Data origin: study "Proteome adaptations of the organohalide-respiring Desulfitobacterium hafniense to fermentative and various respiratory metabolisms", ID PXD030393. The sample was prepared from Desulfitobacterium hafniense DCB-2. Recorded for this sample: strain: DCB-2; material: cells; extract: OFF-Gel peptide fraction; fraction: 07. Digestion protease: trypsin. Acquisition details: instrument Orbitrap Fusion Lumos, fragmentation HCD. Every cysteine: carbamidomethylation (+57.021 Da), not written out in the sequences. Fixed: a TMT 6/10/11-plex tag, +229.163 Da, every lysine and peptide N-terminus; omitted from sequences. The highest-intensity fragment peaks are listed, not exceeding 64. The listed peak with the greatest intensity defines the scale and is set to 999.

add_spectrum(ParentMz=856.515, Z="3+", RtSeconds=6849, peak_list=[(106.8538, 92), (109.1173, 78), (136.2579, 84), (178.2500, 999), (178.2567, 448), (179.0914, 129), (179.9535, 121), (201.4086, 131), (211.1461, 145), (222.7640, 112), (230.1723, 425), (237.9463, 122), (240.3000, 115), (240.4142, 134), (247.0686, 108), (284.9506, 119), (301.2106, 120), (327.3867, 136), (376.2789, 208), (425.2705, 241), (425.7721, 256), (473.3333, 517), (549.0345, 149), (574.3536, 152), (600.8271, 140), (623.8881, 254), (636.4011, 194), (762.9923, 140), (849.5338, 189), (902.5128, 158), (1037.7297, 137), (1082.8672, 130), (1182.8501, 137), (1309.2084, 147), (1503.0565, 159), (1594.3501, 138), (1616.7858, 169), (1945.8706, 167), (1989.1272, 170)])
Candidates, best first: {"FKN[+0.9840]GALGVIEAASTIYPK": 0.90}
Modified residues: deamidation on N3; Calculated mass: 2566.4979 Da; Share of listed intensity explained: 32%; Bonds covered: 7 of 17; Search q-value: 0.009; Observed mass: 2566.523 Da; Order taken from the database: F1-N3, G4-G7, I9-S13, T14-I15
Fragment annotation: 230.17 = cleaved tag; 376.28 = y1; 425.27 = b3²⁺; 425.77 = y5²⁺; 473.33 = y2; 574.35 = b7²⁺; 623.89 = b8²⁺; 636.40 = y3; 849.53 = b3